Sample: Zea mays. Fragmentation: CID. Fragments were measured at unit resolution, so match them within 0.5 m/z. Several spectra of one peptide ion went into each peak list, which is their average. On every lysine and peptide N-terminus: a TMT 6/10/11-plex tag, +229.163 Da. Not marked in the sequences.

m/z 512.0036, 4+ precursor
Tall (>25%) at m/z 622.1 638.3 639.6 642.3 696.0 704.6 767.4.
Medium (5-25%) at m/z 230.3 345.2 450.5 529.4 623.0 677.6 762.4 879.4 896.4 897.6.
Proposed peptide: NFFEEHLHTDEEIR
Confidence: probable
Modifications: only the fixed ones
Theoretical neutral mass: 2043.9853 Da
Share of listed intensity explained: 71%
Bonds covered: 5 of 13
Residues whose order the peaks leave open: N1-F3, H6-L7, T9-R14
Fragment assignments:
* 762.4 = y6
* 450.5 = y7²⁺
* 639.6 = y10²⁺
* 704.6 = y11²⁺
* 638.3 = b3
* 767.4 = b4
* 896.4 = b5
* 642.3 = b8²⁺
* 529.4 = y4-NH3
* 897.6 = b5+i